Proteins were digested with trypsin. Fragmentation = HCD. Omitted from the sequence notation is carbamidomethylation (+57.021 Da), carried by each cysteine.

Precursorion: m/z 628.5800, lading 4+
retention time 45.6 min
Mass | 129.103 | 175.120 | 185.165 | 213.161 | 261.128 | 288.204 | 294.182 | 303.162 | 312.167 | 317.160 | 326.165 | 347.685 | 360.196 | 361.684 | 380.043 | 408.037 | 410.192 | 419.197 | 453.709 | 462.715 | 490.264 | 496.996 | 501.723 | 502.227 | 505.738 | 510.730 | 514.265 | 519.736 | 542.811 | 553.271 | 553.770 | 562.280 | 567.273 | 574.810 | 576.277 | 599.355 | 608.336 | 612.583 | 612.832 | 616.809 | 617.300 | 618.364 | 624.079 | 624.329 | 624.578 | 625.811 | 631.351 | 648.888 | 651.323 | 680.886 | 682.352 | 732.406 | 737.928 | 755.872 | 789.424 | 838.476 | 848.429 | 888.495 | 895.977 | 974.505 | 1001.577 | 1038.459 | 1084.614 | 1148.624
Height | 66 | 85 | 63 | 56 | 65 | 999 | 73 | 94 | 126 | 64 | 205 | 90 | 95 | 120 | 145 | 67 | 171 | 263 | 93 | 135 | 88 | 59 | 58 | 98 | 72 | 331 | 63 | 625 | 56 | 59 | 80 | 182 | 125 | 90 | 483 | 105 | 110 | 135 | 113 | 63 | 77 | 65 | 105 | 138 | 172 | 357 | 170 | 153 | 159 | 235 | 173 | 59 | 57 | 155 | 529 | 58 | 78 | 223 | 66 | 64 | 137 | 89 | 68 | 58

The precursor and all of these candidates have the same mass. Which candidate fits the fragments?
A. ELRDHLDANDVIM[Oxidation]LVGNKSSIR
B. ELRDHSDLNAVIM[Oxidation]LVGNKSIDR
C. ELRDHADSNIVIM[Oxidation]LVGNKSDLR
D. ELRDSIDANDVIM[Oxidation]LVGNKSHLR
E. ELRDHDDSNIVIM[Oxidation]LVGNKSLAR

C = ELRDHADSNIVIM[Oxidation]LVGNKSDLR. How many b and y ions does each candidate match? 5 for A, 18 for B, 23 for C, 3 for D and 4 for E.

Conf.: 99%
Identified fragments: 175.120 y1 +R; 288.204 y2 +L; 490.264 y4 +SD; 618.364 y5 +K; 732.406 y6 +N; 789.424 y7 +G; 888.495 y8 +V; 1001.577 y9 +L; 574.810 y10^2+ +M[Oxidation]; 631.351 y11^2+ +I; 680.886 y12^2+ +V; 514.265 b4; 651.323 b5 +H; 326.165 b5^2+; 361.684 b6^2+ +A; 419.197 b7^2+ +D; 462.715 b8^2+ +S; 1038.459 b9 +N; 519.736 b9^2+; 576.277 b10^2+ +I; 625.811 b11^2+ +V; 682.352 b12^2+ +I; 755.872 b13^2+ +M[Oxidation]; 1084.614 y10-CH4SO; 542.811 y10-CH4SO^2+; 599.355 y11-CH4SO^2+; 648.888 y12-CH4SO^2+; 317.160 b5-H2O^2+; 410.192 b7-H2O^2+; 453.709 b8-H2O^2+; 510.730 b9-H2O^2+; 567.273 b10-H2O^2+; 616.809 b11-H2O^2+; 617.300 b11-NH3^2+; 612.583 precursor-CH4SO^4+; 624.079 precursor-H2O^4+; 624.329 precursor-NH3^4+; 185.165 int IV-CO; 213.161 int IV; 261.128 int IM[Oxidation]; 360.196 int VIM[Oxidation]; 612.832 precursor-CH4SO^4+ isotope; 624.578 precursor-NH3^4+ isotope